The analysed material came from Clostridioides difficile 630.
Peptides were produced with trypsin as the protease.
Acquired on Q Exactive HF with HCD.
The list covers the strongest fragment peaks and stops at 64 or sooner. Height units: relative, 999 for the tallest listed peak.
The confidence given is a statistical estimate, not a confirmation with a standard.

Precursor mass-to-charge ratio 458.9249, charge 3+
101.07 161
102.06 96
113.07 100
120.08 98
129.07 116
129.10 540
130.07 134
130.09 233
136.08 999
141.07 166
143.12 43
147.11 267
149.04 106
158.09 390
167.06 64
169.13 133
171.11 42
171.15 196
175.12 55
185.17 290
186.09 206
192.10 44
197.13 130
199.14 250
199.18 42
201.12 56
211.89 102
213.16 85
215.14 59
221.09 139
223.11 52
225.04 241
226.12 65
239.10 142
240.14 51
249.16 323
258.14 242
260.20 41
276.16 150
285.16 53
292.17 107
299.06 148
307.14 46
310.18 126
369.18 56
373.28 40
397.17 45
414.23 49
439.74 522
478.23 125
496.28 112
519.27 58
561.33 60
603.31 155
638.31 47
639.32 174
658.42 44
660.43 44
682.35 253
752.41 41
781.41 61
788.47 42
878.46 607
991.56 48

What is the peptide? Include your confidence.
NAVVLPVYKDEK
Probability correct: 99%

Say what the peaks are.
102.06 imm E; 129.10 y1-H2O; 130.07 y2-NH3^2; 130.09 y1-NH3; 136.08 imm Y; 143.12 int. AV-CO; 147.11 y1; 158.09 a2; 169.13 int. PV-CO; 171.11 int. AV; 171.15 int. VV-CO; 185.17 int. VL-CO; 186.09 b2; 197.13 int. PV; 199.14 int. VV; 213.16 int. VL; 258.14 y2-H2O; 276.16 y2; 285.16 b3; 292.17 int. YK; 439.74 y7^2; 496.28 y8^2; 519.27 y4; 603.31 int. PVYKD; 682.35 y5; 781.41 y6; 878.46 y7; 991.56 y8